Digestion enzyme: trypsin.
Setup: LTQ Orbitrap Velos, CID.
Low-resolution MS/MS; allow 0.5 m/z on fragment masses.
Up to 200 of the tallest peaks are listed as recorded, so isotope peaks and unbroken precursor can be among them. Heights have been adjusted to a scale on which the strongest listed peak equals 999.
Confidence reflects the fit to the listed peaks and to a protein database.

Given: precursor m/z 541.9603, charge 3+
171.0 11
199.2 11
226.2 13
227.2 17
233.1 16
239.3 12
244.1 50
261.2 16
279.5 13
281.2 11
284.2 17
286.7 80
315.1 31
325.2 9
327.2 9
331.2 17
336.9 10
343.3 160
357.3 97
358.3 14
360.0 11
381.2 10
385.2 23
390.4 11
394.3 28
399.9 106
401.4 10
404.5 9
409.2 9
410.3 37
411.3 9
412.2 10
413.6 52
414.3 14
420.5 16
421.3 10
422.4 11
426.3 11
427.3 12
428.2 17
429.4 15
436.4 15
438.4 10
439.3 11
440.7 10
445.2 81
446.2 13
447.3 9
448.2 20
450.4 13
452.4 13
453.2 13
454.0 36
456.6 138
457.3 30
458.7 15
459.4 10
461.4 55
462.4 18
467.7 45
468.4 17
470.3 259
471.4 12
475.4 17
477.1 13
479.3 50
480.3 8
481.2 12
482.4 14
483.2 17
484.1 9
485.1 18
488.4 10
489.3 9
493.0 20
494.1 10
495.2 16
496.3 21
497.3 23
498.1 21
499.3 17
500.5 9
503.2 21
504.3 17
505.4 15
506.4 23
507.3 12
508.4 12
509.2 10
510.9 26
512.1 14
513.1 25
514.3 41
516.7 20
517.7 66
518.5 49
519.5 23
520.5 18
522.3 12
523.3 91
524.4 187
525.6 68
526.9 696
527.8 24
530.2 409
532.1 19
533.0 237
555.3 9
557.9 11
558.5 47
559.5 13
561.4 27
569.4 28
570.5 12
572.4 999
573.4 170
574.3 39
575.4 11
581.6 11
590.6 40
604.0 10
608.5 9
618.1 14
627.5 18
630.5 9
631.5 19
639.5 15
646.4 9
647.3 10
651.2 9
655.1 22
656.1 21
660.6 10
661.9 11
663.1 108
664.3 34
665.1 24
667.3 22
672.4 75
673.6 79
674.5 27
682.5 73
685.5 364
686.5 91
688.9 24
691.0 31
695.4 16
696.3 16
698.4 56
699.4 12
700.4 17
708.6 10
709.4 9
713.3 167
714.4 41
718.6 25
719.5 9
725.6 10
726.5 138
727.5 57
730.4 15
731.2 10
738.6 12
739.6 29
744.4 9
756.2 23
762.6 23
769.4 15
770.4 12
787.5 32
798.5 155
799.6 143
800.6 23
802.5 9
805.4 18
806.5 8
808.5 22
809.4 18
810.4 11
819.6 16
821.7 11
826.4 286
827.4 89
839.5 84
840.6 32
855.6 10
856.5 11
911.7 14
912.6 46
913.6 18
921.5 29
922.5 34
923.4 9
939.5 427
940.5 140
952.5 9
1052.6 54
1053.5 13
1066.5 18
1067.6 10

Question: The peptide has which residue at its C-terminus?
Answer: It is lysine (K).

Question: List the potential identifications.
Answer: QYEEYLILPQVTK
Reliability: 99%

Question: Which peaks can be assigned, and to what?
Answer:
343.3  y6 2+
357.3  b5 2+
399.9  y7 2+
456.6  y8 2+
457.3  y4-H2O
470.3  b7 2+
526.9  b8 2+
572.4  y5
573.4  y5 iso1
685.5  y6
686.5  y6 iso1
688.9  b11 2+
713.3  b5
714.4  b5 iso1
798.5  y7
826.4  b6
827.4  b6 iso1
921.5  b7-H2O
939.5  b7
940.5  b7 iso1
1052.6  b8
1053.5  b8 iso1